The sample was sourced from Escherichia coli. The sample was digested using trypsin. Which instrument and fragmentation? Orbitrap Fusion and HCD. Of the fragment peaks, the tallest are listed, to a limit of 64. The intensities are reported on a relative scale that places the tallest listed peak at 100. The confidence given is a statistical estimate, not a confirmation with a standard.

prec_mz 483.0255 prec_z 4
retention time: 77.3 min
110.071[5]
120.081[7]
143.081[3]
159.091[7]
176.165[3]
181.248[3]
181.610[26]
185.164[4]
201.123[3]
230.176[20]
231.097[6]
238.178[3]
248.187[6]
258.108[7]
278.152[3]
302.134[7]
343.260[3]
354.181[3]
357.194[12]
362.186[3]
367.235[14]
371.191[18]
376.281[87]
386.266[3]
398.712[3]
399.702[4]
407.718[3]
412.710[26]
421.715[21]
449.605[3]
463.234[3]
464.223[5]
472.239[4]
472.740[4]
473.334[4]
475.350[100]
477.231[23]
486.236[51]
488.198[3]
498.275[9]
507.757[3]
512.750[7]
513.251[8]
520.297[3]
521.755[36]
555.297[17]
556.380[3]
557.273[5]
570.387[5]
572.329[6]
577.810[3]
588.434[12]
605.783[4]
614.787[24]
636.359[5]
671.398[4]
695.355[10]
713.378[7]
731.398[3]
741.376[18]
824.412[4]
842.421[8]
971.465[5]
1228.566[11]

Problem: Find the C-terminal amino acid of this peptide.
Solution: Lysine [K].

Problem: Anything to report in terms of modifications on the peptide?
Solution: Yes, it carries a TMT 6/10/11-plex tag on the N-terminus and a TMT 6/10/11-plex tag on K13.

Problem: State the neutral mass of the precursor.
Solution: 1928.073 Da. Working: subtract the proton mass 1.00728 from the m/z, then multiply by 4.

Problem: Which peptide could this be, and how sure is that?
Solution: [TMT6plex]-HMGWTEAADLIVK[TMT6plex] (0.99)

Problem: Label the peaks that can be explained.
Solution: 376.28 -> y1, 475.35 -> y2, 238.18 -> y2^2, 588.43 -> y3, 367.24 -> b1, 498.28 -> b2, 555.30 -> b3, 278.15 -> b3^2, 741.38 -> b4, 371.19 -> b4^2, 842.42 -> b5, 421.72 -> b5^2, 971.47 -> b6, 486.24 -> b6^2, 521.76 -> b7^2, 557.27 -> b8^2, 1228.57 -> b9, 614.79 -> b9^2, 362.19 -> b4-H2O^2, 824.41 -> b5-H2O, 412.71 -> b5-H2O^2, 477.23 -> b6-H2O^2, 512.75 -> b7-H2O^2, 605.78 -> b9-H2O^2, 713.38 -> a4, 143.08 -> AA internal, 231.10 -> TE internal, 258.11 -> AAD internal, 302.13 -> TEA internal, 110.07 -> immonium H, 159.09 -> immonium W, 513.25 -> b7-H2O^2 13C

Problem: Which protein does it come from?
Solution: Isocitrate dehydrogenase [NADP] (icd, P08200), residues 366 to 378.

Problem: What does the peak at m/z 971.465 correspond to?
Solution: The signal at m/z 971.465 corresponds to b6, namely the first 6 residues (HMGWTE), charge 1+.